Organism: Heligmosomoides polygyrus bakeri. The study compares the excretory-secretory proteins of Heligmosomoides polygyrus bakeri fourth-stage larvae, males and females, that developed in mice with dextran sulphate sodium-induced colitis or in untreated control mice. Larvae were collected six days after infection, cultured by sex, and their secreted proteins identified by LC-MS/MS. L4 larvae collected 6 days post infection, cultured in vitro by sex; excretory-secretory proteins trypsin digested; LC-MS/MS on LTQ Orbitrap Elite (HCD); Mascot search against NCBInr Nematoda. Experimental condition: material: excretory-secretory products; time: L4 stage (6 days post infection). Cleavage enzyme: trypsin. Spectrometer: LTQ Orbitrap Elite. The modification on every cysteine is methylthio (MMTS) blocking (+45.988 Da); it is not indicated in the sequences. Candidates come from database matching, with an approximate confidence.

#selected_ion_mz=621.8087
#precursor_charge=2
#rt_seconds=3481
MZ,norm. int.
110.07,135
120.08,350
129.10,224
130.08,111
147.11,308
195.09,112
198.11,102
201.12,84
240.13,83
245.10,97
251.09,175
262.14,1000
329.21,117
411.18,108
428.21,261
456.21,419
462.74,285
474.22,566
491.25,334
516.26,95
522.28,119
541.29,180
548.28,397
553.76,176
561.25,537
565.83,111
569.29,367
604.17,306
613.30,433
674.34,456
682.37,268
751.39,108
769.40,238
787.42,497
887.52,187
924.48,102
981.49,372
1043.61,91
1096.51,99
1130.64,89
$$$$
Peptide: FNGHLLSPDDK [50%]; FNGHLISPDDK [50%]
Peak assignments under the best match: 110.07 imm H, 120.08 imm F, 129.10 y1-18, 130.08 y1-17, 147.11 y1, 195.09 int GH, 201.12 int LS, 262.14 y2, 456.21 y4-18, 462.74 y8^2, 474.22 y4, 491.25 y9^2, 541.29 a5, 548.28 y10^2, 561.25 y5, 569.29 b5, 613.30 precursor-17^2, 674.34 y6, 682.37 b6, 751.39 b7-18, 769.40 b7, 787.42 y7, 924.48 y8, 1096.51 b10